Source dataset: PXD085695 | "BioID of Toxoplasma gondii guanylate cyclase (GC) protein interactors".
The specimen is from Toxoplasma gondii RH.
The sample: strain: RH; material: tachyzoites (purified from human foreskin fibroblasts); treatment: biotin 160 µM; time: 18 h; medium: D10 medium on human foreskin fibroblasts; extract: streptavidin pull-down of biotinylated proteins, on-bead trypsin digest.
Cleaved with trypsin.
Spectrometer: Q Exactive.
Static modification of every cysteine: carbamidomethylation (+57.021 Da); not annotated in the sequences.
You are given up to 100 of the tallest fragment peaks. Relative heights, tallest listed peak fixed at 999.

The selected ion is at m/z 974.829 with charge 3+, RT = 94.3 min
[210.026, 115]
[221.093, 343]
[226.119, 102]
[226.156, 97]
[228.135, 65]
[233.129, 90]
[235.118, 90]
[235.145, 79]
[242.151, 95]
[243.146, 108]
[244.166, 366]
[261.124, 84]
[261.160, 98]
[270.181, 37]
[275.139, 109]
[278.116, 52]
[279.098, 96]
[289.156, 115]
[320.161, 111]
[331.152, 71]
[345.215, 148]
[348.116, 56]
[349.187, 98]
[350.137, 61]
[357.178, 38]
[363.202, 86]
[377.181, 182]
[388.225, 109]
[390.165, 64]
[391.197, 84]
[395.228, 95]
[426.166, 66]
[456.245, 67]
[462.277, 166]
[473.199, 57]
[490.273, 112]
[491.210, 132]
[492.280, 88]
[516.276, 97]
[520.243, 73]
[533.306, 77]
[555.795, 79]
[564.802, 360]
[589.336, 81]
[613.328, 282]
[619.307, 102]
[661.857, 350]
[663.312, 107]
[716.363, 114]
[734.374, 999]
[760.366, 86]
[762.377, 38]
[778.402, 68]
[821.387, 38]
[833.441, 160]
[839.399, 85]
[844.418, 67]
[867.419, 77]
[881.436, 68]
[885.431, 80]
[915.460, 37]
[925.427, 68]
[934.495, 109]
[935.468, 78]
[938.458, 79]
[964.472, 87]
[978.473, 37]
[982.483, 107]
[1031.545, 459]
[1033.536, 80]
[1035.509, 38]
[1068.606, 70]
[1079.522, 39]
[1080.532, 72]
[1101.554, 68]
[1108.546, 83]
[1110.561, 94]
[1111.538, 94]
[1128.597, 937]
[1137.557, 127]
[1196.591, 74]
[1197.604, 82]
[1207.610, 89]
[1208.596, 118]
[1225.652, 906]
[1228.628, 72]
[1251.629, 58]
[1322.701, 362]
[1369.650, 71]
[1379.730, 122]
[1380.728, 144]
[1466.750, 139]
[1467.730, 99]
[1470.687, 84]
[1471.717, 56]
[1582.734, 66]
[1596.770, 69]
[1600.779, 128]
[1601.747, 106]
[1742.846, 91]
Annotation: {"b2": 221.093, "y2-H2O": 226.156, "internal-PY-CO": 233.129, "internal-GLA": 242.151, "internal-NK": 243.146, "y2": 244.166, "internal-PY": 261.124, "internal-VGL": 270.181, "internal-DY": 279.098, "b3": 320.161, "y3": 345.215, "a4": 349.187, "internal-ADY": 350.137, "internal-GLAD": 357.178, "b4": 377.181, "internal-PYE": 390.165, "internal-PPTV": 395.228, "y4-H2O": 456.245, "b5": 490.273, "internal-PPPTV": 492.280, "y9^2": 516.276, "y10-H2O^2": 555.795, "y10^2": 564.802, "internal-PPPPTV": 589.336, "y11^2": 613.328, "y5-H2O": 619.307, "y12^2": 661.857, "y6-H2O": 716.363, "y6": 734.374, "b8-H2O": 821.387, "y7": 833.441, "b8": 839.399, "y8": 934.495, "b9": 938.458, "y9": 1031.545, "y19-H2O^2": 1033.536, "y10": 1128.597, "y11": 1225.652, "y12": 1322.701, "y13": 1379.730, "y13 13C": 1380.728, "y14": 1466.750, "b15": 1600.779}
Proposed peptides:
1. GYVGLADYVNKFESGPPPPTVPYETPK (firm)
Mods: none
Elemental formula: C137H200N30O41
Calculated mass: 2921.4487 Da
Matched intensity: 65%
Backbone bonds with an ion: 17 of 26
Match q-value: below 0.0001
Taxon: Toxoplasma gondii
Precursor neutral mass: 2921.465 Da
Order not fixed by the main ion series: G1-Y2, A6-Y8, N10-E13, P22-E24, P26-K27